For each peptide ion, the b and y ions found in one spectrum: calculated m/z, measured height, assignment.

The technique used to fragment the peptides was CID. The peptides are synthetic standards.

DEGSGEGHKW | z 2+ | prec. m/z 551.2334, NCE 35
205.097 | 150 <y1>
245.077 | 290 <b2>
302.098 | 120 <b3>
333.192 | 350 <y2>
357.172 | 60 <y6 2+>
389.130 | 80 <b4>
400.688 | 70 <y7 2+>
429.199 | 1000 <y8 2+>
446.152 | 20 <b5>
449.188 | 60 <b9 2+>
470.251 | 80 <y3>
493.720 | 740 <y9 2+>
527.273 | 270 <y4>
575.194 | 40 <b6>
632.216 | 10 <b7>
656.315 | 60 <y5>
713.337 | 310 <y6>
769.275 | 330 <b8>
800.369 | 150 <y7>
857.390 | 520 <y8>
897.370 | 380 <b9>

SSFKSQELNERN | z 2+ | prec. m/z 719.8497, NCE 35
289.162 | 70 <y2>
322.140 | 20 <b3>
418.204 | 80 <y3>
450.235 | 60 <b4>
451.720 | 10 <y7 2+>
532.247 | 240 <y4>
537.267 | 110 <b5>
559.283 | 310 <y9 2+>
575.772 | 20 <b10 2+>
632.818 | 230 <y10 2+>
645.331 | 450 <y5>
653.823 | 650 <b11 2+>
665.325 | 50 <b6>
676.334 | 140 <y11 2+>
774.374 | 190 <y6>
794.368 | 90 <b7>
902.433 | 250 <y7>
907.452 | 80 <b8>
989.465 | 1000 <y8>
1021.495 | 40 <b9>
1117.560 | 60 <y9>
1150.537 | 70 <b10>

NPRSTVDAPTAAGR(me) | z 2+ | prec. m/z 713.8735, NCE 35
246.156 | 10 <y2>
329.188 | 20 <y7 2+>
368.204 | 20 <b3>
386.701 | 20 <y8 2+>
388.230 | 30 <y4>
421.212 | 10 <b8 2+>
455.236 | 20 <b4>
489.278 | 10 <y5>
556.284 | 40 <b5>
586.331 | 130 <y6>
591.299 | 30 <b12 2+>
608.326 | 120 <y12 2+>
619.810 | 20 <b13 2+>
655.352 | 30 <b6>
657.368 | 1000 <y7>
770.379 | 760 <b7>
772.395 | 60 <y8>
841.416 | 80 <b8>
871.463 | 10 <y9>
972.511 | 30 <y10>
1059.543 | 90 <y11>
1110.554 | 10 <b11>
1181.591 | 20 <b12>
1238.612 | 40 <b13>

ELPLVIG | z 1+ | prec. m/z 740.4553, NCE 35
340.187 | 40 <b3>
453.271 | 100 <b4>
498.329 | 170 <y5>
552.339 | 510 <b5>
665.423 | 1000 <b6>

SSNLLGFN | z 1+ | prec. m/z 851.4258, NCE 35
280.129 | 10 <y2>
289.114 | 10 <b3>
402.198 | 70 <b4>
450.235 | 190 <y4>
515.282 | 420 <b5>
563.319 | 80 <y5>
572.304 | 150 <b6>
677.362 | 60 <y6>
719.372 | 1000 <b7>
764.394 | 20 <y7>

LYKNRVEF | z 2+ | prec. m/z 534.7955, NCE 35
166.086 | 50 <y1>
277.155 | 320 <b2>
295.129 | 20 <y2>
338.200 | 30 <b5 2+>
387.735 | 260 <b6 2+>
394.197 | 30 <y3>
396.722 | 900 <y6 2+>
405.250 | 30 <b3>
452.256 | 1000 <b7 2+>
478.253 | 520 <y7 2+>
519.293 | 70 <b4>
550.298 | 90 <y4>
664.341 | 590 <y5>
675.394 | 70 <b5>
774.462 | 230 <b6>
792.436 | 710 <y6>
903.505 | 90 <b7>
955.500 | 50 <y7>

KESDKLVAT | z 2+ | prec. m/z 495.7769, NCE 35
191.103 | 208 <y2>
258.145 | 76 <b2>
290.171 | 19 <y3>
345.177 | 38 <b3>
351.195 | 38 <b6 2+>
400.729 | 472 <b7 2+>
403.255 | 38 <y4>
436.248 | 1000 <b8 2+>
460.204 | 264 <b4>
531.350 | 151 <y5>
588.299 | 170 <b5>
646.377 | 38 <y6>
701.383 | 208 <b6>
733.409 | 472 <y7>
800.451 | 717 <b7>
862.452 | 660 <y8>
871.488 | 151 <b8>

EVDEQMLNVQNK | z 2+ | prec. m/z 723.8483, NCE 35
229.118 | 20 <b2>
261.156 | 140 <y2>
344.145 | 20 <b3>
389.214 | 330 <y3>
473.188 | 60 <b4>
487.758 | 30 <y8 2+>
488.283 | 410 <y4>
552.279 | 20 <y9 2+>
601.246 | 130 <b5>
602.326 | 1000 <y5>
609.793 | 100 <y10 2+>
715.410 | 740 <y6>
732.287 | 70 <b6>
845.371 | 330 <b7>
846.450 | 550 <y7>
959.414 | 140 <b8>
974.509 | 220 <y8>
1058.482 | 340 <b9>
1103.551 | 90 <y9>
1186.541 | 140 <b10>
1218.578 | 190 <y10>
1300.584 | 50 <b11>